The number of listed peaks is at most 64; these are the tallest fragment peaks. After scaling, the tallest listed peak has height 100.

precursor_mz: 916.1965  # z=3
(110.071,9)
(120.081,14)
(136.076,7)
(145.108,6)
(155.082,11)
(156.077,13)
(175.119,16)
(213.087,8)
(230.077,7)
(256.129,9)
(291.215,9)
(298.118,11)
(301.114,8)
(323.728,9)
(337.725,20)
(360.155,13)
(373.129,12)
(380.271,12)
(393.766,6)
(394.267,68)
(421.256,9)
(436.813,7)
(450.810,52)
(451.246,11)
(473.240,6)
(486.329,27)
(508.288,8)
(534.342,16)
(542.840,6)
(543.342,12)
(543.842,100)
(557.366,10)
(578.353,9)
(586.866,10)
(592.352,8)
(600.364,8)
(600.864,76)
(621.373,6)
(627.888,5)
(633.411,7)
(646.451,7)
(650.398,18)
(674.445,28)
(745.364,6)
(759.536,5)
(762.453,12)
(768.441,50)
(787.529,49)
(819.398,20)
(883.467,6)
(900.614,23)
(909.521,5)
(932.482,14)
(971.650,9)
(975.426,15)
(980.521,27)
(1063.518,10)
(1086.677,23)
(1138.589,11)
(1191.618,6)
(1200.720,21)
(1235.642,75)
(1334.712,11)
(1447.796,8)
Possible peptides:
  (itraq4)-K(itraq4)GTVLLADNVIVPGTPDFLAYVR: confident, 99%
Modified residues: an iTRAQ 4-plex tag on the N-terminus and an iTRAQ 4-plex tag on K1
Elemental formula: C122[13C]6H208N30[15N]2O34
Mass error: +0.1 ppm
Explained intensity: 76%
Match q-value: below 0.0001
Species: Mus musculus
Stretches of unproven order: K1-V4, G14-T15, A20-V22
What each peak is: 120.081 is F immonium; 136.076 is Y immonium; 145.108 is whole tag; 155.082 is int PG; 175.119 is y1; 213.087 is int PD; 230.077 is int DN; 256.129 is int PGT; 301.114 is int ADN; 337.725 is b4^2; 360.155 is int PDF; 394.267 is b5^2; 450.810 is b6^2; 473.240 is int PDFL; 486.329 is b7^2; 508.288 is y4; 543.842 is b8^2; 557.366 is b3-18; 592.352 is b9-17^2; 600.864 is b9^2; 621.373 is y5; 646.451 is a4; 650.398 is b10^2; 674.445 is b4; 759.536 is a5; 768.441 is y6; 787.529 is b5; 883.467 is y7; 900.614 is b6; 971.650 is b7; 980.521 is y8; 1086.677 is b8; 1138.589 is y10; 1200.720 is b9; 1235.642 is y11; 1334.712 is y12; 1447.796 is y13

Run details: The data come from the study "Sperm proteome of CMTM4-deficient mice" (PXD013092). The biological material was derived from Mus musculus. Experimental condition: material: sperm; itraq mix: Cmtm4 knockout and wild type. Protein cleavage by trypsin. The peptides were measured on Q Exactive.